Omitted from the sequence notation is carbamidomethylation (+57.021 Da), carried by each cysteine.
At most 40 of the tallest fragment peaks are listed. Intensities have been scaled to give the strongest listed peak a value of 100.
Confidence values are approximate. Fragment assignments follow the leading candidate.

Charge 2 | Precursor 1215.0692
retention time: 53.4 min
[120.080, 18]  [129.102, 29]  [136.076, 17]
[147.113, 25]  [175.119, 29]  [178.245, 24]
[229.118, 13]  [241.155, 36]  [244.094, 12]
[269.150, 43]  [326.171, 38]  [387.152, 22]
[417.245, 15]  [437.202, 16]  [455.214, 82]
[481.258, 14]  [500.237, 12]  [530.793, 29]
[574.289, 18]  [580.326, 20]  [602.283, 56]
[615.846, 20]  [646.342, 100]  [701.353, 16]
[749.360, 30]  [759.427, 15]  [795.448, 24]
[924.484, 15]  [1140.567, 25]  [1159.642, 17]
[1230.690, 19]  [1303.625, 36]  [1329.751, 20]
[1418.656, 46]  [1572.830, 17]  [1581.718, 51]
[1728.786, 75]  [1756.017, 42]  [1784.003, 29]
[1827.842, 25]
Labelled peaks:
175.119	y1
417.245	y3
795.448	y6
924.484	y7
1140.567	y9
1303.625	y10
1418.656	y11
1581.718	y12
1728.786	y13
1827.842	y14
269.150	b2
326.171	b3
455.214	b4
602.283	b5
701.353	b6
437.202	b4-H2O
241.155	a2
574.289	a5
120.080	immonium F
136.076	immonium Y
Proposed sequence: [+26.0157]-ELGEFVFYDYSEEHQIIER
Confidence in the match: 90%
Mods: an acetaldehyde adduct on the N-terminus
Monoisotopic mass: 2428.1223 Da
Precursor mass error: +0.6 ppm
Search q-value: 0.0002

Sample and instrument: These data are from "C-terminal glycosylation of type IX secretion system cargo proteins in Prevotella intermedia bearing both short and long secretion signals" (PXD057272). Sample from Prevotella intermedia ATCC 25611 = DSM 20706. Sample conditions: strain: ATCC 25611; medium: brain-heart infusion and tryptic soy broth with hemin, vitamin K and cysteine; time: 24 h growth. The digesting enzyme was trypsin. Run on Orbitrap Fusion Lumos.